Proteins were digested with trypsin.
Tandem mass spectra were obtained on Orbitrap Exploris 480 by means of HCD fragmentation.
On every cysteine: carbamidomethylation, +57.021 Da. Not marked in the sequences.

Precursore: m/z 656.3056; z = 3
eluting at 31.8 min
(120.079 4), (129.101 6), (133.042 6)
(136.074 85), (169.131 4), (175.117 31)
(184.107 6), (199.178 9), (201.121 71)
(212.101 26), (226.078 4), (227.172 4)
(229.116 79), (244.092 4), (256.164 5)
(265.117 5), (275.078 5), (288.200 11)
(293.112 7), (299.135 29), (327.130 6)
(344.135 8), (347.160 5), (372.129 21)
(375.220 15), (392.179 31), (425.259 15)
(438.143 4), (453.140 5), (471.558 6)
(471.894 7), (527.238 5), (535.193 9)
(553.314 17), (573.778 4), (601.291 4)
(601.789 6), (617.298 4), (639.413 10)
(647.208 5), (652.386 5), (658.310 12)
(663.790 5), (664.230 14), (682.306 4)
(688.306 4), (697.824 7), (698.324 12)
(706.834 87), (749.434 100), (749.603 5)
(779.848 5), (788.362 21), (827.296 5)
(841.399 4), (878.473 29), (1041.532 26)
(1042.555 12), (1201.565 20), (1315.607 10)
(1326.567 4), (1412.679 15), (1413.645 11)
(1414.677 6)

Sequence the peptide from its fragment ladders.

With a charge of 3+, the precursor at m/z 656.3056 amounts to 1965.895 Da as a neutral molecule.

y fragments, read from the C-terminus, starting with one water and one proton (19.018):
y1 175.117: +156.099 = R
y2 288.200: +113.083 = L/I
y3 425.259: +137.059 = H
y4 553.314: +128.055 = Q
y5 652.386: +99.072 = V
y6 749.434: +97.048 = P
y7 878.473: +129.039 = E
y8 1041.532: +163.059 = Y
y9 1201.565: +160.033 = C(+57.02)
y10 1315.607: +114.042 = N
y11 1412.679: +97.072 = P
Delta (MH+ - last y): 554.22 = a gap (residues unknown)

Series: b; read from: N-terminus; start: a proton (1.007):
b2 229.116: +228.109 = possibly D + L/I, or E + V, or M + P (order not shown)
b3 392.179: +163.063 = Y

b 392.179 plus y 1412.679 differs from the neutral mass plus two protons by 163.05 = Y

Reading, N- to C-terminus: [228.109]YYPNCYEPVQHLR (unresolved stretches are given as masses). Any L could be I.

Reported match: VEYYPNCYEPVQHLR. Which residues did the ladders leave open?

228.109 Da is VE, whose residues add up to 228.111.
Whole peptide: calculated 1965.904 Da, measured 1965.895.

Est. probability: 0.99
What each peak is:
175.117  y1
288.200  y2
425.259  y3
553.314  y4
652.386  y5
749.434  y6
375.220  y6^2
878.473  y7
1041.532  y8
1201.565  y9
601.291  y9^2
1315.607  y10
658.310  y10^2
1412.679  y11
706.834  y11^2
788.362  y12^2
229.116  b2
392.179  b3
697.824  y11-18^2
698.324  y11-17^2
779.848  y12-17^2
201.121  a2
184.107  internal PN-28
212.101  internal PN
265.117  internal EY-28
275.078  internal NC
293.112  internal EY
299.135  internal YY-28
327.130  internal YY
372.129  internal PNC
438.143  internal NCY
453.140  internal CYE
535.193  internal YPNC
664.230  internal PNCYE
133.042  immonium C(cam)
136.074  immonium Y
601.789  y9^2 iso1